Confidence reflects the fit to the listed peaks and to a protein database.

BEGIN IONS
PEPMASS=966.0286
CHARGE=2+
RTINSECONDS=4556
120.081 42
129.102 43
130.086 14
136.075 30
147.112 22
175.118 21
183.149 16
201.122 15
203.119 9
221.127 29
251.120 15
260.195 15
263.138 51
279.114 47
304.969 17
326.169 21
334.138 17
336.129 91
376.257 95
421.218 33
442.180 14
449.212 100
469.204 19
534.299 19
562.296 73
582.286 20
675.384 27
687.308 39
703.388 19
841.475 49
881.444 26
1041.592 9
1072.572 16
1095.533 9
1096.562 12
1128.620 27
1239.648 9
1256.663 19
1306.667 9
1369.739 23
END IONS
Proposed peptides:
1. (-17.03)-QSHLLLQSSLPDQQLLK (prob. 99%)
Mods: cyclisation to pyroglutamate on the N-terminus
Elemental formula: C86H143N23O27
Calculated mass: 1930.0524 Da
Precursor mass error: -5.0 ppm
Share of listed intensity explained: 51%
Backbone bonds with an ion: 9 of 16
Protein's organism: Mus musculus
Measured neutral mass: 1930.043 Da
Order not fixed by the main ion series: Q1-H3, S9-L10, P11-L15
Fragment matches:
- 129.102: y1-H2O
- 130.086: y1-NH3
- 147.112: y1
- 260.195: y2
- 326.169: LPD internal
- 336.129: b3
- 421.218: a4
- 449.212: b4
- 469.204: PDQQ internal
- 534.299: a5
- 562.296: b5
- 582.286: PDQQL internal
- 675.384: b6
- 841.475: y7
- 1041.592: y9
- 1072.572: b10-H2O
- 1128.620: y10
- 1239.648: y11-NH3

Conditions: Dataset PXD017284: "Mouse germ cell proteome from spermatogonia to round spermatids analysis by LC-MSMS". The sample was prepared from Mus musculus. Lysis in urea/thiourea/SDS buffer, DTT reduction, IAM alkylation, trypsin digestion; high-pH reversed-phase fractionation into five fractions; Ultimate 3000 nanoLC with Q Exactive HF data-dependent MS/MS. Experimental condition: material: male germ cells; fraction: fraction 4. Proteins were proteolysed with trypsin. For these measurements the instrument was Q Exactive HF and fragmentation was done by HCD.